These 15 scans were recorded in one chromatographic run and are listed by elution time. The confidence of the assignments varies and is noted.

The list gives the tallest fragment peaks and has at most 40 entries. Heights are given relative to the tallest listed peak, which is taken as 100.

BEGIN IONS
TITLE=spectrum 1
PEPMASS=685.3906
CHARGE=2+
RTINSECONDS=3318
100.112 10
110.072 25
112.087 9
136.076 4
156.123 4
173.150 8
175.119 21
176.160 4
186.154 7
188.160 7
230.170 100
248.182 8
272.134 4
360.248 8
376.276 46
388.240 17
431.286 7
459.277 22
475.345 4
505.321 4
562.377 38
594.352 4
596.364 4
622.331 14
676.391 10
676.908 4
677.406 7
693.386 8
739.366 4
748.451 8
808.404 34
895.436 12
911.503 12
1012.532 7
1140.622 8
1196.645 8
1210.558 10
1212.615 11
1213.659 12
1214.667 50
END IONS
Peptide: [+229.1629]-IDYADSVK[+229.1629] at M+1
ID confidence: 90%
Close rivals: none found
Marked peaks: 376.276 (y1), 475.345 (y2), 562.377 (y3), 677.406 (y4), 748.451 (y5), 911.503 (y6), 136.076 (imm Y), 230.170 (whole tag)

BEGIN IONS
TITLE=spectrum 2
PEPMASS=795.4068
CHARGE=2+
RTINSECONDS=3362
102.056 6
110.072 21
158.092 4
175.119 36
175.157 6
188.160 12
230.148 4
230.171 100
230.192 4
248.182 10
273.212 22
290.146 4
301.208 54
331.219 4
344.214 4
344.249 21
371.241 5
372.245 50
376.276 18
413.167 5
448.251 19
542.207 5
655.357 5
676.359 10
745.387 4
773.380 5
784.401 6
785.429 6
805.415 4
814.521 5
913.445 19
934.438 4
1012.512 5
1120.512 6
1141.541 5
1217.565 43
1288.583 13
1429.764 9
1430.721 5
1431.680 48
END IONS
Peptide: [+229.1629]-AAPGEEEVESSVR at M+1
ID confidence: 99%
Close rivals: none found
Marked peaks: 175.119 (y1), 448.251 (y4), 676.359 (y6), 805.415 (y7), 934.438 (y8), 1120.512 (y10), 1217.565 (y11), 1288.583 (y12), 301.208 (b1), 372.245 (b2), 655.357 (b5), 784.401 (b6), 913.445 (b7), 1012.512 (b8), 1141.541 (b9), 158.092 (y1-NH3), 273.212 (a1), 344.249 (a2), 413.167 (int PGEE), 542.207 (int PGEEE), 102.056 (imm E), 230.171 (whole tag)

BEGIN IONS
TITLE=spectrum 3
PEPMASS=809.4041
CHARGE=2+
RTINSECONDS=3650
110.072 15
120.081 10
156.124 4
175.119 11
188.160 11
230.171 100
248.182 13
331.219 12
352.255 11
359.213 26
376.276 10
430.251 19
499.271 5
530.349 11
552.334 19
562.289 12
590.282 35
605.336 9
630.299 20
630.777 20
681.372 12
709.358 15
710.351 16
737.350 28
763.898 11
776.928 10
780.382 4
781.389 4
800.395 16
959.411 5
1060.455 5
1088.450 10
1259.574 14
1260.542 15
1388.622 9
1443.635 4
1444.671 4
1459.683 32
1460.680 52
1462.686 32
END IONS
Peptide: [+229.1629]-EAC[+57.0215]FAEEGPK[+229.1629] plus a sodium ion in place of a proton (+21.982 Da), site not determined
ID confidence: 90%
Close rivals: none found
Marked peaks: 376.276 (y1), 530.349 (y3), 681.372 (y4), 630.299 (y9 2+), 359.213 (b1), 430.251 (b2), 590.282 (b3), 737.350 (b4), 1088.450 (b7), 331.219 (a1), 562.289 (a3), 709.358 (a4), 1060.455 (a7), 800.395 (precursor-H2O 2+), 120.081 (imm F), 230.171 (whole tag)

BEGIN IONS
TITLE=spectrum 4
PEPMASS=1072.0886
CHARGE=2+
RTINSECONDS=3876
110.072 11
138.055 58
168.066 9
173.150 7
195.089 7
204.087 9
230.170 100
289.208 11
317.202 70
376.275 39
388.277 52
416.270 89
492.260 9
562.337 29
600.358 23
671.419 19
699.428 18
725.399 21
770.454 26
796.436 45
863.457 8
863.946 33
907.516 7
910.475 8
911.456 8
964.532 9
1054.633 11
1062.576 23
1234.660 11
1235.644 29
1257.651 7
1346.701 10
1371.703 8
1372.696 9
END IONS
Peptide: [+229.1629]-SVPSVAHGGPLN[+0.9840]AYGEK[+229.1629] at M+1
ID confidence: 90%
Close rivals: none found
Marked peaks: 376.275 (y1), 562.337 (y3), 725.399 (y4), 796.436 (y5), 911.456 (y6), 1235.644 (y10), 1372.696 (y11), 863.946 (y15 2+), 317.202 (b1), 416.270 (b2), 600.358 (b4), 699.428 (b5), 770.454 (b6), 907.516 (b7), 964.532 (b8), 1346.701 (b12), 289.208 (a1), 388.277 (a2), 1062.576 (precursor-H2O 2+), 195.089 (int HG), 110.072 (imm H), 230.170 (whole tag)

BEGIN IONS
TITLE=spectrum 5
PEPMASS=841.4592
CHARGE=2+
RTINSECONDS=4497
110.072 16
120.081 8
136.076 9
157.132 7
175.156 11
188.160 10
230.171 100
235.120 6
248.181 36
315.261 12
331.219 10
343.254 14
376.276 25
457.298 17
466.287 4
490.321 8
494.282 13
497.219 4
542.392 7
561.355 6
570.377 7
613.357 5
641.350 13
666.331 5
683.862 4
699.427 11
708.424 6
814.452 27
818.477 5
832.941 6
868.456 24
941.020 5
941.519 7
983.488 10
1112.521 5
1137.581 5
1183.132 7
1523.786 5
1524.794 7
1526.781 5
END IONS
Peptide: [+229.1629]-INIEN[+0.9840]C[+57.0215]FANK[+229.1629]
ID confidence: 99%
Close rivals: none found
Marked peaks: 376.276 (y1), 490.321 (y2), 561.355 (y3), 708.424 (y4), 868.456 (y5), 983.488 (y6), 1112.521 (y7), 343.254 (b1), 457.298 (b2), 570.377 (b3), 699.427 (b4), 814.452 (b5), 315.261 (a1), 542.392 (a3), 832.941 (precursor-NH3 2+), 120.081 (imm F), 230.171 (whole tag)

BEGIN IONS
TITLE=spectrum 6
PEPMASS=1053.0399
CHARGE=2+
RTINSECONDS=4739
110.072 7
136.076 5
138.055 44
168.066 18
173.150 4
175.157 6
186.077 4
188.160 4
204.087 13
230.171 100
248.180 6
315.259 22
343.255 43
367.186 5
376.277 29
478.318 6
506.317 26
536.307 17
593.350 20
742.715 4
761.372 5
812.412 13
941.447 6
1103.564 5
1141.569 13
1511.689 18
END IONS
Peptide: [+229.1629]-LYSPTGDTVEFEC[+57.0215]K[+229.1629] at M+1
ID confidence: 99%
Close rivals: none found
Marked peaks: 376.277 (y1), 536.307 (y2), 812.412 (y4), 941.447 (y5), 1141.569 (y7), 343.255 (b1), 506.317 (b2), 593.350 (b3), 315.259 (a1), 478.318 (a2), 136.076 (imm Y), 230.171 (whole tag)

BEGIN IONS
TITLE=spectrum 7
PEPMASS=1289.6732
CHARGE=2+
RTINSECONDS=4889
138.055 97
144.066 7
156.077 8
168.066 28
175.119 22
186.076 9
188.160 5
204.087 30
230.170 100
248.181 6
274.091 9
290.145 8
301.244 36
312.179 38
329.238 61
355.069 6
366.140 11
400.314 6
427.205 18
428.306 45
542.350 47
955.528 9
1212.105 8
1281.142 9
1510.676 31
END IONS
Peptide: [+229.1629]-VVNPTNTIPGFLNSAPSPDDRH at M+1
ID confidence: 85%
Close rivals: none found
Marked peaks: 156.077 (y1), 312.179 (y2), 427.205 (y3), 329.238 (b1), 428.306 (b2), 542.350 (b3), 301.244 (a1), 400.314 (a2), 230.170 (whole tag)

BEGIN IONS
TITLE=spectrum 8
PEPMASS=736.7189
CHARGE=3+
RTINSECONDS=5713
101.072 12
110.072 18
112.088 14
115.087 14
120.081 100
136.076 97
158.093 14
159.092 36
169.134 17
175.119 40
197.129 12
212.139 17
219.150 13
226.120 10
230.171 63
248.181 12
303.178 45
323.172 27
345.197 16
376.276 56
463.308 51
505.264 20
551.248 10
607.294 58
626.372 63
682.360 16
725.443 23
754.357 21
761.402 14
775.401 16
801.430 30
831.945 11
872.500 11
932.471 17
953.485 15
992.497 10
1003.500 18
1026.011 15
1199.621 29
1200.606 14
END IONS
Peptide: [+229.1629]-DFDFVRPVASWLNEQR
ID confidence: 75%
Close rivals: none found
Marked peaks: 175.119 (y1), 303.178 (y2), 932.471 (y7), 1003.500 (y8), 1199.621 (y10), 801.430 (y13 2+), 345.197 (b1), 607.294 (b3), 754.357 (b4), 505.264 (b6 2+), 682.360 (b10 2+), 775.401 (b11 2+), 831.945 (b12 2+), 953.485 (b14 2+), 158.093 (y1-NH3), 992.497 (b6-NH3), 169.134 (int PV-CO), 197.129 (int PV), 101.072 (imm Q), 112.088 (imm R-NH3), 120.081 (imm F), 159.092 (imm W), 230.171 (whole tag)

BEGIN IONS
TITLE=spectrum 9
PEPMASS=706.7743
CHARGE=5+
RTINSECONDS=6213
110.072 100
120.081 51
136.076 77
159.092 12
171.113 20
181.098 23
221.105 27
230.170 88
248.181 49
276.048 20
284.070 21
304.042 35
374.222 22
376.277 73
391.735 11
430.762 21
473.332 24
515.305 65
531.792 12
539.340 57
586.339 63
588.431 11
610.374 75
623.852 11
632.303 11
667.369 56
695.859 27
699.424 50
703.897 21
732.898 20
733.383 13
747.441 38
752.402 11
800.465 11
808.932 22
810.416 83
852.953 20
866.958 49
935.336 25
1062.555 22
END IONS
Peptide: [+229.1629]-VADALTQAVAHM[+15.9949]DDLPTAMSALSDLHAYK[+229.1629]
ID confidence: 65%
Close rivals: [+229.1629]-VADALTQAVAHMDDLPTAM[+15.9949]SALSDLHAYK[+229.1629] [15%]; [+229.1629]-VADALTQAVAH[+15.9949]MDDLPTAMSALSDLHAYK[+229.1629] [5%]; [+229.1629]-VADALTQAVAHMDDLP[+15.9949]TAMSALSDLHAYK[+229.1629] [5%]
Marked peaks under the best match: 376.277 (y1), 539.340 (y2), 610.374 (y3), 747.441 (y4), 374.222 (y4 2+), 430.762 (y5 2+), 531.792 (y7 2+), 623.852 (y9 2+), 667.369 (y10 2+), 732.898 (y11 2+), 515.305 (b3), 586.339 (b4), 699.424 (b5), 800.465 (b6), 810.416 (y13-NH3 2+), 171.113 (int AV), 110.072 (imm H), 136.076 (imm Y), 230.170 (whole tag)

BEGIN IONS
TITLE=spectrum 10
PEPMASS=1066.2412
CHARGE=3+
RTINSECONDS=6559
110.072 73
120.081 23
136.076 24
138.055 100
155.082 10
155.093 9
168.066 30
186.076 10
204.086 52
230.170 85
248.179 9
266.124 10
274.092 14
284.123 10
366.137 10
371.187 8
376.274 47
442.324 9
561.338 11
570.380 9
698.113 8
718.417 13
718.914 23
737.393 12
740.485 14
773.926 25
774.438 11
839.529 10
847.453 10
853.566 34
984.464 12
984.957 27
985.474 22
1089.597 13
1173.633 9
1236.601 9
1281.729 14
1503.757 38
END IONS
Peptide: [+229.1629]-LVQLGLPAMEHQFPLGPVTSDTQGLYR
ID confidence: 40%
Close rivals: none found
Marked peaks: 737.393 (y6), 1236.601 (y11), 1503.757 (y14), 442.324 (b2), 570.380 (b3), 740.485 (b5), 853.566 (b6), 1281.729 (b10), 773.926 (b12 2+), 847.453 (b13 2+), 110.072 (imm H), 120.081 (imm F), 136.076 (imm Y), 230.170 (whole tag)

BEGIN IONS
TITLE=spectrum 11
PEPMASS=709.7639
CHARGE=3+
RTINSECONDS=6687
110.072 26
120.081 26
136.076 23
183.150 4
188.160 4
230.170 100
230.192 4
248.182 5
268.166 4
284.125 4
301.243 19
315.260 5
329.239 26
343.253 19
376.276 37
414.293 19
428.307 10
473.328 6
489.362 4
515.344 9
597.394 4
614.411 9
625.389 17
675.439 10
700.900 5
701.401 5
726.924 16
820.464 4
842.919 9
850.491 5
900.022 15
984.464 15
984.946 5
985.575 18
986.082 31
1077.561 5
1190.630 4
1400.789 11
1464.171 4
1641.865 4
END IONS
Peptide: [+229.1629]-VVSVLPILHQDWLK[+229.1629] and a sodium ion in place of a proton (+21.982 Da), position not fixed by the fragments
ID confidence: 90%
Close rivals: none found
Marked peaks: 376.276 (y1), 489.362 (y2), 675.439 (y3), 1077.561 (y6), 1400.789 (y9), 700.900 (y9 2+), 850.491 (y12 2+), 900.022 (y13 2+), 329.239 (b1), 428.307 (b2), 515.344 (b3), 614.411 (b4), 726.924 (b11 2+), 301.243 (a1), 110.072 (imm H), 230.170 (whole tag), 701.401 (y9 2+ isotope)

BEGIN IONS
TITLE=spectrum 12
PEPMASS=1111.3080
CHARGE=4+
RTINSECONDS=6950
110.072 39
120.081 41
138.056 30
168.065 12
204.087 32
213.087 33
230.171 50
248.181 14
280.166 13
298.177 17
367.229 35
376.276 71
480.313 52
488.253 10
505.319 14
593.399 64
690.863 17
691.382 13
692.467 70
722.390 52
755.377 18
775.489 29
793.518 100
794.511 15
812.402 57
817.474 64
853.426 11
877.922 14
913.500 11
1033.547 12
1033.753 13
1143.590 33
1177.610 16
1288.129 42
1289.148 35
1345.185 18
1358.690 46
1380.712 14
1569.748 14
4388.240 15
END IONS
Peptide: [+229.1629]-HLIVTPSGC[+57.0215]GEQ[+0.9840]NMIGMTPTVIAVHYLDQTEQWEK[+229.1629]
ID confidence: 65%
Close rivals: [+229.1629]-HLIVTPSGC[+57.0215]GEQN[+0.9840]MIGMTPTVIAVHYLDQTEQWEK[+229.1629] [25%]
Marked peaks under the best match: 376.276 (y1), 505.319 (y2), 1177.610 (y7), 853.426 (y11 2+), 1143.590 (y17 2+), 367.229 (b1), 480.313 (b2), 593.399 (b3), 692.467 (b4), 793.518 (b5), 1380.712 (b11), 690.863 (b11 2+), 755.377 (b12 2+), 812.402 (b13 2+), 877.922 (b14 2+), 775.489 (b5-H2O), 280.166 (int VTP-H2O), 298.177 (int VTP), 110.072 (imm H), 230.171 (whole tag)

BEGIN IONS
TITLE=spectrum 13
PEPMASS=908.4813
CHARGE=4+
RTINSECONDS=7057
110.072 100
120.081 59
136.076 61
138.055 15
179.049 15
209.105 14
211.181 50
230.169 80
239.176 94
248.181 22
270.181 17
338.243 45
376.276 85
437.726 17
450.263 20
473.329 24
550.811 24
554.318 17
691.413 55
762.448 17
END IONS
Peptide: [+229.1629]-FLSHC[+57.0215]LLVTLAC[+57.0215]HHPAEFTPAVHASLDK[+229.1629] at M+1
ID confidence: 60%
Close rivals: none found
Marked peaks: 376.276 (y1), 691.413 (y4), 762.448 (y5), 450.263 (y6 2+), 437.726 (b5 2+), 550.811 (b7 2+), 209.105 (int HA), 110.072 (imm H), 120.081 (imm F), 230.169 (whole tag)

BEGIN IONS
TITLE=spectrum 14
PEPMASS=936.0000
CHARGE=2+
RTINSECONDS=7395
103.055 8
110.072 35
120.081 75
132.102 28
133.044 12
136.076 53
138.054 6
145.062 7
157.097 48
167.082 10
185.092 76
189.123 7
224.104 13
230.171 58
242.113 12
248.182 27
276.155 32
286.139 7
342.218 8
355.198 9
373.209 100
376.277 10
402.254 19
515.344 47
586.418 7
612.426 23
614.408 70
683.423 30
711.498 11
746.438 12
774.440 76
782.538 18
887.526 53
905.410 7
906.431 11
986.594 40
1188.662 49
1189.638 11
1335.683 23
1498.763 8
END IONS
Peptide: [+229.1629]-ATLVC[+57.0215]LVSDFYPSGL
ID confidence: 99%
Close rivals: none found
Marked peaks: 132.102 (y1), 189.123 (y2), 276.155 (y3), 373.209 (y4), 402.254 (b2), 515.344 (b3), 614.408 (b4), 774.440 (b5), 887.526 (b6), 986.594 (b7), 1188.662 (b9), 355.198 (y4-H2O), 586.418 (a4), 145.062 (int SG), 157.097 (int PS-CO), 167.082 (int PS-H2O), 185.092 (int PS), 224.104 (int PSG-H2O), 242.113 (int PSG), 120.081 (imm F), 133.044 (imm C(cam)), 136.076 (imm Y), 230.171 (whole tag)

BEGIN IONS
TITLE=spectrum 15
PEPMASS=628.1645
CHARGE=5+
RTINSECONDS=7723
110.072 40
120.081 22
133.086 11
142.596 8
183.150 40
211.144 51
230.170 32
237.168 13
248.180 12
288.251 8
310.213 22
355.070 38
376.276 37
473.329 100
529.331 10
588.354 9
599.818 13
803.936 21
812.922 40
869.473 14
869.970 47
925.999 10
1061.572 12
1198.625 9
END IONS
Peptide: [+229.1629]-VVSLDGNFHPLSELIPLVFIQDPK[+229.1629] at M+1
ID confidence: 90%
Close rivals: none found
Marked peaks: 376.276 (y1), 473.329 (y2), 237.168 (y2 2+), 588.354 (y3), 1061.572 (b8), 1198.625 (b9), 599.818 (b9 2+), 812.922 (b13 2+), 869.473 (b14 2+), 925.999 (b15 2+), 803.936 (b13-H2O 2+), 183.150 (int PL-CO), 211.144 (int PL), 310.213 (int PLV), 110.072 (imm H), 120.081 (imm F), 230.170 (whole tag), 869.970 (b14 2+ isotope)

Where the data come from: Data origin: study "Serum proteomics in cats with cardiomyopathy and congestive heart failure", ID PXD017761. organism=Felis catus. Experimental condition: material: serum. The protease used was trypsin. The spectra were recorded on Q Exactive.